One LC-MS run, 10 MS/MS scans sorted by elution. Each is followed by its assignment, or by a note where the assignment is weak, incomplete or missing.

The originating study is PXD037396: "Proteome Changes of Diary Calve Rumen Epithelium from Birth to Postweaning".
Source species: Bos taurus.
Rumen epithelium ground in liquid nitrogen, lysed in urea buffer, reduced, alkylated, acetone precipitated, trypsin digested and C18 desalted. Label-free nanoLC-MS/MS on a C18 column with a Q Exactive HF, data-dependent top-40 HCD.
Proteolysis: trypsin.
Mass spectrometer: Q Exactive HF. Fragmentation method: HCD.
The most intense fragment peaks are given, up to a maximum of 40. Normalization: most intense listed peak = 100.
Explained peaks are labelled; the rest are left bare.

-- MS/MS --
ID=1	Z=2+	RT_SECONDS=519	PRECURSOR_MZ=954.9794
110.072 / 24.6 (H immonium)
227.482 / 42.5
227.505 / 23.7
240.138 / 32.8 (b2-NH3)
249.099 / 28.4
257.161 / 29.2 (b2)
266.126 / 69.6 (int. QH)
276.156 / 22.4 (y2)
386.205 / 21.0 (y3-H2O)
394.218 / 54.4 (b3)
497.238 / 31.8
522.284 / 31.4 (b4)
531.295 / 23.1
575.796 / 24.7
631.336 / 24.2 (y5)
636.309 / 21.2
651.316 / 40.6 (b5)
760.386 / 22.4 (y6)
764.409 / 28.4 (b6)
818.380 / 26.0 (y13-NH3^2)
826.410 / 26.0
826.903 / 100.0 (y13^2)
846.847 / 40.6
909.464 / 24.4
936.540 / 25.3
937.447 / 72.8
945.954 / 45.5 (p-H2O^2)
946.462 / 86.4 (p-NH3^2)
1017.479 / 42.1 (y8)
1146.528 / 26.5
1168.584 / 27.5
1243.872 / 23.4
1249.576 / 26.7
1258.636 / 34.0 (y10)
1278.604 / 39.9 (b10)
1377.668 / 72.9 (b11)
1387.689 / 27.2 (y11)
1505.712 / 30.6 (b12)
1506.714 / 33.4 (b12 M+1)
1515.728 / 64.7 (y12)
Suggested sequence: KQHQELQEQEVQQQ[+0.9840]K, likely; KQHQELQEQEVQ[+0.9840]QQK, unlikely
Observed mass: 1907.944 Da

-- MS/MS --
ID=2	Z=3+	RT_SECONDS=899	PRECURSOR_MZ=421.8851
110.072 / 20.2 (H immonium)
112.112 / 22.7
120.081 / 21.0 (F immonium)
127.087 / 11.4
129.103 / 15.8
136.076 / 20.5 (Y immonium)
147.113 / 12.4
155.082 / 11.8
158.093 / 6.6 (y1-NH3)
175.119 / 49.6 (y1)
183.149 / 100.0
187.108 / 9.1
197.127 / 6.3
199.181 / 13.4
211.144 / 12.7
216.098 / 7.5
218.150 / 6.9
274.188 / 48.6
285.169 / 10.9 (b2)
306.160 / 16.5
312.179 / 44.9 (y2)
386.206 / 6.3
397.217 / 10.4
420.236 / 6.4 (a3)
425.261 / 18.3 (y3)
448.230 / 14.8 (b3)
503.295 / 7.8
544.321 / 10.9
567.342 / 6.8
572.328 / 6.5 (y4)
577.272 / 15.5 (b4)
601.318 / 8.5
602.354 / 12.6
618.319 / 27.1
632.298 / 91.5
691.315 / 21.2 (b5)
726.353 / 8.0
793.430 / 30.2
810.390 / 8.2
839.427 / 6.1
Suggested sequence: RQYENFIHR as its M+1 isotope, confident
Formula: C56H83N19O15
Explained intensity: 33%
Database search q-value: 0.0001
Observed mass: 1262.633 Da (M+1 peak)

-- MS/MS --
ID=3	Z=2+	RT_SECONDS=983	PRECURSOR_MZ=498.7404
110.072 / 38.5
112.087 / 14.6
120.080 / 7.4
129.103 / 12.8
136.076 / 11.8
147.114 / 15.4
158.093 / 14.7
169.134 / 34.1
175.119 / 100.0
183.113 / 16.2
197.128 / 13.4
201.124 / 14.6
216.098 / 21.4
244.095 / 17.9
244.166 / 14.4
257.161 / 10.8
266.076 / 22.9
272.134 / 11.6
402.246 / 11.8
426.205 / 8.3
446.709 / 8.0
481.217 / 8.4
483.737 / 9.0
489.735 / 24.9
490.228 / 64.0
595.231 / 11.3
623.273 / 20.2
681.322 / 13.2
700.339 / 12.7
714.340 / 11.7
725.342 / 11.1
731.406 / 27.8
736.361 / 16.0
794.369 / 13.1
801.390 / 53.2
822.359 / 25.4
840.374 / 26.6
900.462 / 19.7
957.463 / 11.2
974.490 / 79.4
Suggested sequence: unassigned
Observed mass: 995.466 Da

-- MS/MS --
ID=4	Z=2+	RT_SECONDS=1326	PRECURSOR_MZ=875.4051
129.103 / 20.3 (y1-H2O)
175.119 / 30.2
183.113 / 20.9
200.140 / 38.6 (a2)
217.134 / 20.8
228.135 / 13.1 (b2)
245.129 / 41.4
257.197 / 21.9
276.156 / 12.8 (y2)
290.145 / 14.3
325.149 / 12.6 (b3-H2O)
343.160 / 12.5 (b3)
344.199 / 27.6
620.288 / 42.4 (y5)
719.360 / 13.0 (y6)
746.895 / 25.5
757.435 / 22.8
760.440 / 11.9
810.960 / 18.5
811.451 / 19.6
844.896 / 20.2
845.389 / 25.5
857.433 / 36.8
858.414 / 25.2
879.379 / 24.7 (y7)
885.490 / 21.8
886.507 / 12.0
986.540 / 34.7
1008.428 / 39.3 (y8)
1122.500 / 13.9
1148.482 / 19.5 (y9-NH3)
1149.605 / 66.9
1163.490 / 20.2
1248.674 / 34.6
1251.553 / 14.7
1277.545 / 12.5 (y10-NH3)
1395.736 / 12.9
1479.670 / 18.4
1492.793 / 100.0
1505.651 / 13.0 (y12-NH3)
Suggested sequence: QVDLER[+0.9840]EC[+57.0215]VSQEEK, probable
Formula: C70H116N20O30S
Explained intensity: 27%
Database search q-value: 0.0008
Observed mass: 1748.796 Da

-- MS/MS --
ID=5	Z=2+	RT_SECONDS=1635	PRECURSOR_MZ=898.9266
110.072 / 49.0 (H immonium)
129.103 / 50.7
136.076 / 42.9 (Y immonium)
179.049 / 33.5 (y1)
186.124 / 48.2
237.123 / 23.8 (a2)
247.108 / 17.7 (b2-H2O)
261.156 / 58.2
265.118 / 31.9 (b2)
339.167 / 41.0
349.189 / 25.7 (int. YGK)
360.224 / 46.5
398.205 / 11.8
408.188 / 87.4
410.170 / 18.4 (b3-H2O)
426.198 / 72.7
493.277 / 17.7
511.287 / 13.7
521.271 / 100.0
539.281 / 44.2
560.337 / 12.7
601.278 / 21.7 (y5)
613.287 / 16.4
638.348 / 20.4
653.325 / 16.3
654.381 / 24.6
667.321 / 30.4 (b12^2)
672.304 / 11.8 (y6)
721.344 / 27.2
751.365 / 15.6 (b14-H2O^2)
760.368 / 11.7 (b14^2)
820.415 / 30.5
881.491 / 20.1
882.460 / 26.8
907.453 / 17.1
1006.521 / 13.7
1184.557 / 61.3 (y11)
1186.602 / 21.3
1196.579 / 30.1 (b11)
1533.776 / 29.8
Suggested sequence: YTYGKPMQGVAHVSVC[+57.0215], probable
Formula: C79H121N21O23S2
Explained intensity: 33%
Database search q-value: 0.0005
Observed mass: 1795.839 Da

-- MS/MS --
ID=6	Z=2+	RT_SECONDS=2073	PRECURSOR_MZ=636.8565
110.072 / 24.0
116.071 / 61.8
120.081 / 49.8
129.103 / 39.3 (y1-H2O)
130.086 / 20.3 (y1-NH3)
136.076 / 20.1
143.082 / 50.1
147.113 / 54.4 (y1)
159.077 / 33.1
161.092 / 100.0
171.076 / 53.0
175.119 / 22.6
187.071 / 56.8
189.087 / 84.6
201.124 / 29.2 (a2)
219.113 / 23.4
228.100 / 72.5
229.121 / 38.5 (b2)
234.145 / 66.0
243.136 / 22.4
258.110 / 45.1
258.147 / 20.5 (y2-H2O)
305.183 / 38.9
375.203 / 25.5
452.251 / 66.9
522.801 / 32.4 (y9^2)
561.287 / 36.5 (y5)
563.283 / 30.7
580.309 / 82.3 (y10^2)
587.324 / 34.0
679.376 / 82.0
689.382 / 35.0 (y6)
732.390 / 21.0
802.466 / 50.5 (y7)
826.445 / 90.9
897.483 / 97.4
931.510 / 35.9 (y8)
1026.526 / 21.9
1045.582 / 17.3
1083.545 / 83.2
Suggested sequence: LDLELKGDIEK, confident
Formula: C56H97N13O20
Explained intensity: 25%
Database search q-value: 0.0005
Observed mass: 1271.698 Da

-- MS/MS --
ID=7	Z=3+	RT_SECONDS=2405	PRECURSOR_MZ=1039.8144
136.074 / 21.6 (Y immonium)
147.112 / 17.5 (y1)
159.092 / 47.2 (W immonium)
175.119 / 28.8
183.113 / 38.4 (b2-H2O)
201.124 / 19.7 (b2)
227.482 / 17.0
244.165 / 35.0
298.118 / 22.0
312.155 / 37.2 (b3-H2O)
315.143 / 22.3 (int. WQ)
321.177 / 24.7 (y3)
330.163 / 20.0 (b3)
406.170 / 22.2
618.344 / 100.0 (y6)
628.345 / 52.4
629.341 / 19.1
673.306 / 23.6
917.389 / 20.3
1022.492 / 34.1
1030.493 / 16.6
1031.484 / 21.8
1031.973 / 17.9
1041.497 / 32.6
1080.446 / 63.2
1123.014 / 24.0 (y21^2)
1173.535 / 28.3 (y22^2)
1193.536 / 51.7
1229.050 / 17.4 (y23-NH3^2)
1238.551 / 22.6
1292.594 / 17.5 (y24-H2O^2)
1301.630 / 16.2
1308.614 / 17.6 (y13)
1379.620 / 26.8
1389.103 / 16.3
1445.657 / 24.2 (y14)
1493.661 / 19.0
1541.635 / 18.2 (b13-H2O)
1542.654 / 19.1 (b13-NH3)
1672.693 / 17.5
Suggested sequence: VTEWQQTYTYDSGIHSGAN[+0.9840]TC[+57.0215]VPSLSSK, likely
Observed mass: 3116.421 Da

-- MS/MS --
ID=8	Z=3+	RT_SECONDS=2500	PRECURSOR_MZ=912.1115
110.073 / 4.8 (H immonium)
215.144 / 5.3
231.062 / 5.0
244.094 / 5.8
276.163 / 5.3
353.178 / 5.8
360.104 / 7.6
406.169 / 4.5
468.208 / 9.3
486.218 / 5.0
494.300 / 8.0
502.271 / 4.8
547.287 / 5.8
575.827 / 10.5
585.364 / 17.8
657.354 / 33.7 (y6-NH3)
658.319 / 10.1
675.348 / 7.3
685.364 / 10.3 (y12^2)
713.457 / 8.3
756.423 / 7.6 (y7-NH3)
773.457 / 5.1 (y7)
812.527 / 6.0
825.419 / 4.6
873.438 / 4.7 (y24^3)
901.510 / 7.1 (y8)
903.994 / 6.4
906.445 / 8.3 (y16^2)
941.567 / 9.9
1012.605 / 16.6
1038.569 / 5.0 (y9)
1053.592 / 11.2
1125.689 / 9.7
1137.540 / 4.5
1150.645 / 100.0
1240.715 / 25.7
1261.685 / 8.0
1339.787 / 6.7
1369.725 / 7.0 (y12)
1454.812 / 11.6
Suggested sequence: DPSEAHALTPDTEPSFHQVVETVAR as its M+1 isotope, possible
Observed mass: 2733.313 Da (M+1 peak)

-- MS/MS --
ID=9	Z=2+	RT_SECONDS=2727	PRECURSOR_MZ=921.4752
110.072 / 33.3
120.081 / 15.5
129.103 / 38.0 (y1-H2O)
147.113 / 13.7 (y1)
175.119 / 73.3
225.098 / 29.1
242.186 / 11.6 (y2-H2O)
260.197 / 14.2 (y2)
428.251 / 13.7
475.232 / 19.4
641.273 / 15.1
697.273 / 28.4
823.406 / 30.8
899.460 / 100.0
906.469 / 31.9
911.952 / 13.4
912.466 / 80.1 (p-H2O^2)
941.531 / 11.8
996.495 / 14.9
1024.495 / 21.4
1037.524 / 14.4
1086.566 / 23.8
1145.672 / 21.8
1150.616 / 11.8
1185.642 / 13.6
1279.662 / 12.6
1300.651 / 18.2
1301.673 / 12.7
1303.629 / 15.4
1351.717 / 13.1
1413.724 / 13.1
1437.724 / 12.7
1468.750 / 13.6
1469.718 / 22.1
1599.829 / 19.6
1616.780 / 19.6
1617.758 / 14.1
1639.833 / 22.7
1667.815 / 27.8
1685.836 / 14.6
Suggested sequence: MIREYRQM[+15.9949]VETELK, unlikely
Observed mass: 1840.936 Da

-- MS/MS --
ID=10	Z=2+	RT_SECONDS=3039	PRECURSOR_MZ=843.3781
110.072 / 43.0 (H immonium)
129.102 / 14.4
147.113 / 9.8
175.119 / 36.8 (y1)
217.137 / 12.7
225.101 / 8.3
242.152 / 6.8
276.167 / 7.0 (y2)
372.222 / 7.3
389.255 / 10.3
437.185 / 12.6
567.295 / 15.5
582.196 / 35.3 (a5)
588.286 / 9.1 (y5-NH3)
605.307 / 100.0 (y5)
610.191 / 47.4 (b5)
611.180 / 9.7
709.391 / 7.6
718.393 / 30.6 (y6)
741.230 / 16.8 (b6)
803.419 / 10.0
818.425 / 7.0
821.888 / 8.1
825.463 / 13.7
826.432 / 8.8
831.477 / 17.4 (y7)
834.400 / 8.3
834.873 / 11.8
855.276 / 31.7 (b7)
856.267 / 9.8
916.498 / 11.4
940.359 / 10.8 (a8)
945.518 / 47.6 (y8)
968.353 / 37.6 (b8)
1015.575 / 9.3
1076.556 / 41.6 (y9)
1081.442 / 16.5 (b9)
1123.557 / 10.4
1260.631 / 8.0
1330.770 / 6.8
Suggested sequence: C[+39.9949]VDDHMNLIPTMTR, likely
Observed mass: 1684.742 Da